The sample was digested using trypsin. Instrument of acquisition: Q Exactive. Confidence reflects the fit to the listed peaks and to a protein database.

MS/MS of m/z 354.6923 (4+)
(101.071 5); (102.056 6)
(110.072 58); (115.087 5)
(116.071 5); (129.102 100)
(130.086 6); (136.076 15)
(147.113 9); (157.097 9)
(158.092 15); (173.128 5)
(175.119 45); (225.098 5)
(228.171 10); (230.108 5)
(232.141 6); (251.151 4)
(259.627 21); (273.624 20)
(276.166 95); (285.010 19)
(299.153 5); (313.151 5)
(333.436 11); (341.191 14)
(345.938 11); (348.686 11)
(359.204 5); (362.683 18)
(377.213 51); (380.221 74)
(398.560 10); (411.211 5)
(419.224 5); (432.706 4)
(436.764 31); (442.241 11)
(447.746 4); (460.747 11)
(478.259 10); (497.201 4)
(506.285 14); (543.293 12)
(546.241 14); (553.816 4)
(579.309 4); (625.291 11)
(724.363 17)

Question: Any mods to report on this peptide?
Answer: None.

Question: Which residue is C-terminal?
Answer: Residue: arginine (R).

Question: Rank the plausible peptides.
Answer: VKEETHITTTTR (very strong)

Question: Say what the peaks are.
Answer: 102.056 imm E; 110.072 imm H; 158.092 y1-NH3; 175.119 y1; 228.171 b2; 251.151 internal-HI; 276.166 y2; 359.204 y3-H2O; 362.683 b6^2; 377.213 y3; 419.224 b7^2; 460.747 b8-H2O^2; 478.259 y4; 497.201 internal-EETH; 579.309 y5; 724.363 b6

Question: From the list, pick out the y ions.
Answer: y1, y2, y3, y4 and y5.